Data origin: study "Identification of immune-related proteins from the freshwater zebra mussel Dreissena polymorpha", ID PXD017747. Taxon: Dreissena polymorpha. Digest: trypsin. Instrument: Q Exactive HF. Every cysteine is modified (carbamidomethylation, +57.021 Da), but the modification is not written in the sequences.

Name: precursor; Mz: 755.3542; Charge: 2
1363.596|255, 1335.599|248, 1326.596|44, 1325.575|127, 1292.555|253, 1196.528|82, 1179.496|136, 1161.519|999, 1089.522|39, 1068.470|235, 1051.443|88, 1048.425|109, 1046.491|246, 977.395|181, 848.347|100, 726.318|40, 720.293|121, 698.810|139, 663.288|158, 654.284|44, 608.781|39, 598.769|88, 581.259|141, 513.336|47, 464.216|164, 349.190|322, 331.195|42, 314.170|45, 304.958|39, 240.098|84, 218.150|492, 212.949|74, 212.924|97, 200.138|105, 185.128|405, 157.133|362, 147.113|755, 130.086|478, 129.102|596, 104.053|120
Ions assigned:
y1 +K: 147.113
y2 +A: 218.150
y3 +M: 349.190
y4 +D: 464.216
y6 +FD: 726.318
y9 +GER: 1068.470
y10 +Q: 1196.528
y10²⁺: 598.769
y11 +E: 1325.575
y11²⁺: 663.288
y12²⁺ +A: 698.810
b2 +LA: 185.128
b3 +E: 314.170
b9: 1046.491
b10 +D: 1161.519
b10²⁺: 581.259
b11 +M: 1292.555
b12 +A: 1363.596
y1-H2O: 129.102
y1-NH3: 130.086
y2-H2O: 200.138
y9-NH3: 1051.443
y10-NH3: 1179.496
y11-H2O²⁺: 654.284
a2: 157.133
a12: 1335.599
imm(M): 104.053
Sequence: LAEQGERFDDMAK
Confidence: high, 99%
PTMs: none; Molecular formula: C63H100N18O23S; Precursor mass error: +0.6 ppm; Intensity explained: 88%; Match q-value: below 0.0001; Protein: 14-3-3 domain-containing protein (DPMN_189858, A0A9D4IB75); Protein positions: 13-25; Precursor neutral mass: 1508.694 Da; Stretches of unproven order: G5-R7, F8-D9